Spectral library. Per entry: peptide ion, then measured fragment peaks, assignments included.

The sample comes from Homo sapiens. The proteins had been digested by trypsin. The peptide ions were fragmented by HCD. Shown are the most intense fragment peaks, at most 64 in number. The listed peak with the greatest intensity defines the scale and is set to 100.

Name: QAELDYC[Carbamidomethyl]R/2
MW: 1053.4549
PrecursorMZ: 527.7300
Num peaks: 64
101.071 27 a1
102.055 36 E immonium
110.071 44
115.087 12
116.071 12
120.081 25
129.066 10
129.102 87
130.086 25
133.043 11 C(cam) immonium
136.076 47 Y immonium
141.066 11
143.118 12
147.113 29
154.097 35
155.081 45
159.113 20
161.093 12
166.061 13
171.076 13
172.108 26 a2
173.128 12
175.119 62 y1
182.092 39 b2-H2O
183.076 21 b2-NH3
187.072 15
187.108 15
197.128 12
200.103 16 b2
201.123 75
229.119 16
246.156 13
251.150 68
283.140 11
284.124 13
311.135 10 b3-H2O
335.149 21 y2
359.240 16
384.733 11
396.202 12
414.213 100
433.723 10
434.224 20
435.715 15
442.208 11
456.297 19
487.299 61
498.214 61 y3
500.287 10
518.281 25
518.724 47 precursor-H2O^2
613.238 65 y4
624.383 87
637.278 10
654.354 11
665.290 12
666.295 17
698.385 11
726.321 38 y5
727.345 14
728.362 15
837.352 10 y6-H2O
854.472 29
855.351 36
Confidence: strong